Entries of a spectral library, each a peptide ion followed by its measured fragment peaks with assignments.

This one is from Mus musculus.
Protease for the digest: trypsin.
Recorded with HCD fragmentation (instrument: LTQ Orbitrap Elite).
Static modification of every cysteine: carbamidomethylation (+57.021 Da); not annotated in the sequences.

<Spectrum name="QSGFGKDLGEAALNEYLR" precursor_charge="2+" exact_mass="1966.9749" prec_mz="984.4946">
<mass_to_charge>1548.7913 1491.7720 1363.6802 1346.6888 1338.6996 1337.6764 1248.6554 1135.5699 1094.6073 1078.5472 1001.4891 979.4777 975.9838 975.4897 966.9744 966.4916 949.5058 920.4579 878.4702 876.9476 868.4276 867.4191 834.4038 816.3896 807.4365 788.4018 774.9109 746.3885 703.3054 694.3514 685.2957 587.2906 580.3124 477.2068 460.1859 459.2043 458.2350 451.2679 403.1630 402.1755 375.1679 374.1847 301.1501 273.1214 255.1093 216.0983 201.1237 189.0892 186.1234 178.2893 177.1023 176.7805 175.1187 173.1282 139.2488 136.0765 135.0656 129.1022 126.1718 120.0807</mass_to_charge>
<rel>26 13 62 5 8 9 58 78 6 14 7 5 100 58 14 7 33 9 23 11 6 6 6 6 16 5 6 8 24 13 9 6 5 6 6 4 5 12 8 6 14 7 4 8 5 10 4 4 22 55 4 4 22 9 4 3 3 34 4 19</rel>
<label>"y(14)+" "y(13)+" "y(12)+" "" "" "" "y(11)+" "y(10)+" "" "y(9)+" "" "" "prec-NH3++" "prec-H2O++" "" "" "y(8)+" "y(17)++" "y(7)+" "y(16)++" "y(16)-NH3++" "" "" "b(8)-NH3+" "y(6)+" "" "y(14)++" "y(13)++" "b(7)-NH3+" "y(5)+" "" "b(6)-H2O+" "y(4)+" "b(5)+" "b(5)-NH3+" "b(5)-H2O+" "" "y(3)+" "b(4)-NH3+" "b(4)-H2O+" "" "" "internal GKD" "b(3)+" "b(3)-H2O+" "b(2)+" "" "" "internal GK" "" "" "" "y(1)+" "" "" "immonium Y" "" "" "" "immonium F"</label>
</Spectrum>
How sure: near certain

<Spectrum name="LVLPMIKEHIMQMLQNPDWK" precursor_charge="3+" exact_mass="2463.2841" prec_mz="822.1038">
<mass_to_charge>1596.8336 1595.7998 1594.7977 1541.7612 1528.7842 1292.5995 1290.6011 1245.6348 1240.6293 1160.5623 1159.5488 1143.5447 1133.5781 1132.5593 1126.5830 1119.5914 1070.5370 1070.0356 1069.5676 1063.5587 1063.0559 1061.5275 1033.5035 1032.5098 1031.4939 1022.5297 1021.5496 989.0049 980.5035 956.4812 955.9644 950.0080 932.4839 931.9681 918.4742 904.4436 901.4742 900.4536 899.9453 899.4347 850.4573 849.4673 847.4264 804.4568 803.4432 789.4050 787.3776 770.3357 751.7230 747.0594 736.3870 733.8886 729.3979 714.0293 713.6936 709.3707 677.3519 676.8537 659.3187 599.3317 597.3267 595.3116 582.3198 554.7899 545.2737 531.3164 527.2671 502.3371 469.2297 441.2328 425.2369 356.1464 341.2555 333.1929 326.2445 323.2440 270.1819 242.1863 242.1498 229.1002 228.1710 228.1337 227.1027 217.1364 215.1392 213.1598 213.0870 211.1442 201.1242 201.1057 185.1648 185.0925 183.1493 178.2891 175.1191 159.0915 147.1130 136.0757 129.1021 120.0807</mass_to_charge>
<rel>5 7 5 5 60 9 14 6 5 8 7 6 9 10 14 14 66 34 5 72 50 5 15 12 12 10 11 6 8 8 5 6 10 5 11 9 6 19 9 6 8 14 8 6 11 5 14 5 11 5 7 5 6 17 8 12 8 7 14 5 15 5 5 12 33 6 5 9 31 8 8 26 44 34 8 14 34 7 6 13 45 7 10 6 6 100 9 10 6 8 80 5 11 40 10 14 8 10 76 8</rel>
<label>"" "" "" "" "" "" "y(10)+" "" "" "y(9)+ 13C" "y(9)+" "" "" "" "y(18)++" "" "y(17)++ 13C" "y(17)++" "" "" "" "y(17)-NH3++" "" "" "y(8)+" "" "" "" "" "" "" "" "" "" "" "" "" "y(7)+" "" "y(14)++" "" "" "" "" "" "" "y(6)+" "y(6)-NH3+" "" "" "internal PMIKEH" "" "" "y(17)+++ 13C" "y(17)+++" "" "" "" "y(5)+" "" "" "" "" "" "y(4)+" "b(9)++" "y(4)-H2O+" "" "" "" "" "" "" "y(2)+" "b(3)+" "" "" "" "" "" "" "" "" "" "" "b(2)+" "" "" "" "" "a(2)+" "" "" "" "" "immonium W" "y(1)+" "" "y(1)-H2O+" ""</label>
</Spectrum>
How sure: near certain

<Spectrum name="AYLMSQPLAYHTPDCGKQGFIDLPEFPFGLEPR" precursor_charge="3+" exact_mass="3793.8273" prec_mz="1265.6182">
<mass_to_charge>1861.9458 1800.8339 1752.9062 1733.8748 1725.2859 1724.8157 1686.8152 1676.8364 1659.3143 1658.8339 1607.2703 1588.7513 1551.2639 1542.7512 1542.2983 1529.8009 1506.7330 1503.7424 1446.6892 1416.7106 1410.6771 1376.6740 1332.6455 1329.1456 1320.6327 1304.6217 1301.6880 1290.1172 1275.6274 1259.9536 1247.5854 1240.5804 1239.5751 1231.5715 1210.0911 1190.0881 1188.6051 1149.8716 1142.5570 1120.5564 1118.5038 1110.5276 1104.5393 1104.0459 1091.5654 1072.1846 1034.8501 1003.4879 975.4889 962.5093 959.4449 958.4677 815.4402 694.3245 684.3584 683.3478 676.3148 666.3349 665.3418 659.2950 651.8570 583.2986 582.3021 571.3199 566.2647 548.2538 545.2736 497.2682 479.2332 435.2258 432.1876 417.2132 406.1757 357.1769 348.1923 347.1373 341.2221 332.1634 322.1403 303.1703 292.1325 272.1718 245.1310 244.0921 235.1075 227.1040 226.0831 219.0797 217.1363 216.0987 211.1437 207.1124 187.1441 181.0975 178.2857 175.1192 169.1330 136.0756 132.0746 129.1020</mass_to_charge>
<rel>6 7 5 11 5 8 5 7 17 6 9 5 34 11 6 17 5 5 11 29 16 8 7 13 8 6 45 5 7 5 8 6 5 5 17 4 100 5 4 4 4 5 9 5 5 5 5 5 7 19 3 4 36 11 6 5 8 4 12 5 4 7 6 5 5 4 9 3 9 3 10 8 4 4 63 7 4 5 3 8 5 41 5 5 52 3 4 3 6 7 6 21 7 3 44 7 3 9 3 6</rel>
<label>"y(16)+" "" "" "y(15)+" "" "" "" "" "" "" "" "b(14)+" "y(27)++" "y(27)-NH3++" "" "y(13)+" "" "" "" "y(12)+" "y(24)++" "b(12)+" "" "y(23)++" "y(23)-NH3++" "" "y(11)+" "" "b(11)+" "prec-NH3+++" "b(22)++" "" "" "" "y(21)++" "" "y(10)+" "" "" "b(10)-H2O+" "" "" "y(19)++ 13C" "y(19)++" "" "" "" "" "b(9)+" "y(8)+" "" "b(9)-NH3+" "y(7)+" "b(6)+" "" "internal PLAYHT" "b(6)-H2O+" "" "" "" "" "" "internal PLAYH" "y(5)+" "b(5)+" "b(5)-H2O+" "" "y(4)-NH3+" "b(4)+" "" "" "" "" "" "b(3)+" "internal MSQ" "" "internal LMS" "" "" "" "y(2)+" "internal LM" "" "b(2)+" "internal PE" "" "internal MS" "internal LM-CO" "internal SQ" "internal PL" "a(2)+" "" "" "" "y(1)+" "" "immonium Y" "" ""</label>
</Spectrum>
How sure: near certain

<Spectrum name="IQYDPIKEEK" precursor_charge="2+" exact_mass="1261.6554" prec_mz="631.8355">
<mass_to_charge>1035.5312 1023.4505 1022.5063 1021.5177 1001.4492 989.4418 931.4255 930.4090 910.3693 909.3604 861.4024 858.4567 836.4169 817.3465 815.3856 799.3597 798.3676 797.3891 747.3427 743.4254 687.3273 669.2928 623.3138 622.3222 614.2849 603.3083 575.2927 566.7805 566.2841 533.2913 515.2800 486.2696 468.2834 452.8005 447.2268 444.2439 439.3025 414.2695 405.1989 387.1869 373.1860 372.2171 371.2273 367.2019 357.1779 352.1960 347.1911 336.1664 334.1378 332.1974 329.1462 315.1288 298.1396 289.1609 288.2029 286.1482 281.0703 276.1539 269.1219 266.1253 261.1588 258.1445 253.0735 246.1277 244.0923 242.1494 239.1133 234.1432 233.1640 230.0767 225.1225 225.0979 222.0854 219.1116 204.0972 201.1223 200.1381 195.0871 191.1171 190.3699 187.0718 183.1474 181.0959 178.2965 178.2766 175.1184 169.0968 167.0917 159.0769 155.0808 151.2891 147.1123 141.1022 141.0656 136.0752 133.0429 131.1174 130.0858 129.1017 120.0803</mass_to_charge>
<rel>8 19 16 27 52 7 9 25 23 9 6 11 7 5 19 6 20 7 9 37 32 5 7 8 10 5 5 12 6 8 32 22 6 4 5 67 5 50 6 6 64 7 7 7 4 7 4 5 8 5 6 5 10 20 8 6 5 14 4 4 56 12 4 11 6 35 30 5 100 11 11 4 5 14 5 5 8 8 11 4 6 6 4 15 15 31 8 5 4 5 4 16 5 3 12 6 14 12 51 57</rel>
<label>"" "" "" "y(8)+" "" "" "" "" "" "" "" "" "" "" "" "" "" "" "" "y(6)+" "" "" "prec-NH3++" "" "" "" "y(9)++" "y(9)-NH3++" "y(9)-H2O++" "y(4)+" "y(4)-H2O+" "" "" "" "" "" "" "" "y(3)+" "y(3)-H2O+" "" "y(6)++" "" "" "" "" "" "" "" "" "" "" "" "" "" "" "" "y(2)+" "" "" "" "y(2)-H2O+" "" "" "" "b(2)+" "" "" "" "" "b(2)-NH3+" "" "" "" "" "" "" "" "" "" "" "" "" "" "" "" "" "" "" "" "" "y(1)+" "" "" "immonium Y" "" "" "y(1)-NH3+" "y(1)-H2O+" ""</label>
</Spectrum>
How sure: near certain